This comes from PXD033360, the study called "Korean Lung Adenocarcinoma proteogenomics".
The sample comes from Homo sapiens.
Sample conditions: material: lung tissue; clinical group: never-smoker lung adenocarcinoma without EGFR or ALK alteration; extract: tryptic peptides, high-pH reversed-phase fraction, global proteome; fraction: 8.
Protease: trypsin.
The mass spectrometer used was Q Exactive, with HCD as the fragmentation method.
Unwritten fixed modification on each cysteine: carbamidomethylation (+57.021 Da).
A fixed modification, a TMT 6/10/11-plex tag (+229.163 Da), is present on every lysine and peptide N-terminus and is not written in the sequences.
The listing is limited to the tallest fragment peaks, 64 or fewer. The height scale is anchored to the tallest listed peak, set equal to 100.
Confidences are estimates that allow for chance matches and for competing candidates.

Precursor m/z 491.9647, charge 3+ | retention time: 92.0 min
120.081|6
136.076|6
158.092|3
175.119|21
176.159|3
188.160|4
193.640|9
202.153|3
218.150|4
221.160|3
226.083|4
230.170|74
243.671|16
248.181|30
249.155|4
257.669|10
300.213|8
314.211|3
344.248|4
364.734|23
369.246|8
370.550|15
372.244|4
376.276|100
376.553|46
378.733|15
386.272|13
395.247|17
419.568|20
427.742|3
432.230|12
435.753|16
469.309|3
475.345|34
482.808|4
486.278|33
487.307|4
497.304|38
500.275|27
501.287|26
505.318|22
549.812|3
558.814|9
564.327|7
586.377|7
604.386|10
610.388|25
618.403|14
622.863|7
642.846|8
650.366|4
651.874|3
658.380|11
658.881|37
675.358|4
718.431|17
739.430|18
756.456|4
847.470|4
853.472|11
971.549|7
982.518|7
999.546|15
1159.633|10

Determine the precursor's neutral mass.
It comes to 1472.872 Da, via (m/z − 1.00728) × 3.

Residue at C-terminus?
Lysine (K).

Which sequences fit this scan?
RQLENEVK - confident

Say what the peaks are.
y1 376.276 | y2 475.345 | y3 604.386 | y4 718.431 | y5 847.470 | b1 386.272 | b1++ 193.640 | b2++ 257.669 | b3++ 314.211 | b4 756.456 | b4++ 378.733 | b5++ 435.753 | b6 999.546 | b6++ 500.275 | b7++ 549.812 | y3-H2O 586.377 | b2-NH3 497.304 | b2-NH3++ 249.155 | b3-NH3 610.388 | b4-NH3 739.430 | b5-NH3 853.472 | b6-NH3 982.518 | a6 971.549 | whole tag 230.170

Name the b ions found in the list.
b1, b2, b3, b4, b5, b6 and b7.

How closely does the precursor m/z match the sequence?
Taking 491.9645 as the calculated m/z, the error equals +0.4 ppm.